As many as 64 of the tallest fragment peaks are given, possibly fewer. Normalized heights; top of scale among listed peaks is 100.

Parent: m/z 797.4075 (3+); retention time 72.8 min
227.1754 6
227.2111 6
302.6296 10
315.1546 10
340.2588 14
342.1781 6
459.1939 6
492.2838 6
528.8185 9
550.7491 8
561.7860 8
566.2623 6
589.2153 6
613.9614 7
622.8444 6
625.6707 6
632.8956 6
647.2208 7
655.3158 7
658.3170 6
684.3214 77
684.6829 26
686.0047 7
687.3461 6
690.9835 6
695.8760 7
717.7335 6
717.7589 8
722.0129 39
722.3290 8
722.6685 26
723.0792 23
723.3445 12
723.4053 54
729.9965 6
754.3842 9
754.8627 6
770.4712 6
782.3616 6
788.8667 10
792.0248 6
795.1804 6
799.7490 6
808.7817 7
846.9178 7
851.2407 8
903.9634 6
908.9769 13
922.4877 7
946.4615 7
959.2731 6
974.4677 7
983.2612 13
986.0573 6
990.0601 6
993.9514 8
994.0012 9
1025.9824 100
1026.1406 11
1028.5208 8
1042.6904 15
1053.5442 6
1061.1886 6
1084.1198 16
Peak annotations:
655.3158	y5
754.3842	y6 +V
1025.9824	y18 2+
684.3214	y18 3+
722.0129	y19 3+ +I
227.1754	b2 +LL
340.2588	b3 +I
Putative IDs:
1. LLIPDM[+15.9949]ALTAAEYFAVEHNQK | 60%

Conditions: Cleaved with trypsin. For these measurements the instrument was timsTOF Pro.